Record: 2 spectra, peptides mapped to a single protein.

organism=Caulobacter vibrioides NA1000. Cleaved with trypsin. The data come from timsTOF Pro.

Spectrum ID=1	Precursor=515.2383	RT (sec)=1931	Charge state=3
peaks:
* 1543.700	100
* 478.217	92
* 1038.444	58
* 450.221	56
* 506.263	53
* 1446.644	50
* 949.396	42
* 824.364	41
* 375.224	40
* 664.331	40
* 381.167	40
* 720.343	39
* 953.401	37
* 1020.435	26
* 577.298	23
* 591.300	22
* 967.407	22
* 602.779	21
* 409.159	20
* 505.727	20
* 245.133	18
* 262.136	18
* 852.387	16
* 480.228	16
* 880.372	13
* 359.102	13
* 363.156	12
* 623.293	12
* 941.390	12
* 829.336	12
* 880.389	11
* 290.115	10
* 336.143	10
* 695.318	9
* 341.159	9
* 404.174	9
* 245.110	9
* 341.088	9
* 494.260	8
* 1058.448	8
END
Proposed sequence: PGWHIEC(+57.02)SAMIDK
Reliability: 0.99
Alternatives: none close
Assignments: 1543.700: prec, 478.217: b4, 1038.444: b9, 450.221: a4, 506.263: y4, 1446.644: y12, 949.396: b8-H2O, 824.364: y7, 375.224: y3, 664.331: y6, 381.167: int GWH, 720.343: b6, 953.401: y8, 1020.435: b9-H2O, 577.298: y5, 591.300: b5, 967.407: b8, 245.133: int MI, 262.136: y2, 880.372: b7, 290.115: int SAM, 695.318: y11++, 341.159: b3, 404.174: y7-NH3++, 245.110: y2-NH3

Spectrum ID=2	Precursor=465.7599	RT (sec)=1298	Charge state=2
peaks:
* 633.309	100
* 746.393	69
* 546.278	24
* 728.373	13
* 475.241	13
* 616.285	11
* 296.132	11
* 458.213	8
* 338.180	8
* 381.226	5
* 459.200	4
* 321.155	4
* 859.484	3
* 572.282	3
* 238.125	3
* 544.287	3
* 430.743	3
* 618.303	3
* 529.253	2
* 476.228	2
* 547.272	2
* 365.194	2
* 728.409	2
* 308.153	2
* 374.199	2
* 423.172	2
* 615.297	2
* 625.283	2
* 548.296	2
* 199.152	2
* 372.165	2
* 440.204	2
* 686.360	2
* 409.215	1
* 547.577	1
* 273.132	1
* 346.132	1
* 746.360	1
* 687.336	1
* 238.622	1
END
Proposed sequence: ALLSAHYR
Reliability: 0.99
Alternatives: none close
Assignments: 633.309: y5, 746.393: y6, 546.278: y4, 475.241: y3, 616.285: y5-NH3, 296.132: int SAH, 458.213: y3-NH3, 338.180: y2, 459.200: int SAHY, 321.155: y2-NH3, 859.484: y7, 529.253: y4-NH3, 308.153: y5-H2O++, 615.297: y5-H2O, 372.165: int AHY

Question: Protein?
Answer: Cysteine--tRNA ligase (cysS, B8GZS3).

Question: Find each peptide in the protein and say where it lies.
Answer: PGWHIECSAMIDK (205-217), ALLSAHYR (295-302).

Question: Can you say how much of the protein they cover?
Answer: Covered: 21 of 463 residues = 5%.